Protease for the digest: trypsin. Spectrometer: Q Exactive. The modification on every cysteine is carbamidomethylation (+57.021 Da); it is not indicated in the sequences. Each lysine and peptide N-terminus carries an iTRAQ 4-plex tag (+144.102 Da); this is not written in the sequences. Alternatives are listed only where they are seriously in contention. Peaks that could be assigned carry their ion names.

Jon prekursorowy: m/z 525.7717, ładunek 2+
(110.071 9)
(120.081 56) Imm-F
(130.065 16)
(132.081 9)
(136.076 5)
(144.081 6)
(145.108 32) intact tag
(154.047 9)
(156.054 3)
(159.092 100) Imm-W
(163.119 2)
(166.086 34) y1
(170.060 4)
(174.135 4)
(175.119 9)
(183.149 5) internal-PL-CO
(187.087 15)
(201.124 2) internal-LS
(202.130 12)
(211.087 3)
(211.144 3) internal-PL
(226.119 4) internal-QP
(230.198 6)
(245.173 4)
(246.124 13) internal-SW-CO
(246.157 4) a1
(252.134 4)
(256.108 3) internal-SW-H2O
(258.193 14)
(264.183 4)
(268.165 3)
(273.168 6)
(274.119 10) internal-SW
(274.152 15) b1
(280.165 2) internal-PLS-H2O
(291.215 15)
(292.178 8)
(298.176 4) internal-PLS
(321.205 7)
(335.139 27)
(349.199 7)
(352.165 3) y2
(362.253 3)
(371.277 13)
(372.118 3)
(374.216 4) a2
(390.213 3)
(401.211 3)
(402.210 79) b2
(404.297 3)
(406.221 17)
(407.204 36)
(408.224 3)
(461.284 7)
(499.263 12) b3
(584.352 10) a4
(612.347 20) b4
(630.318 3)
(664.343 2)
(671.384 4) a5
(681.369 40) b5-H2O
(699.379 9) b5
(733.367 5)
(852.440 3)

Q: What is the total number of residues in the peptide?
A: Residues: 7.

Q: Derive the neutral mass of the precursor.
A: 1049.529 Da, where the mass equals 2 times (m/z − 1.00728).

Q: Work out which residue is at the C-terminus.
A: Residue: phenylalanine (F).

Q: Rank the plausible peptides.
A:
  EQPLSWF, probability 98%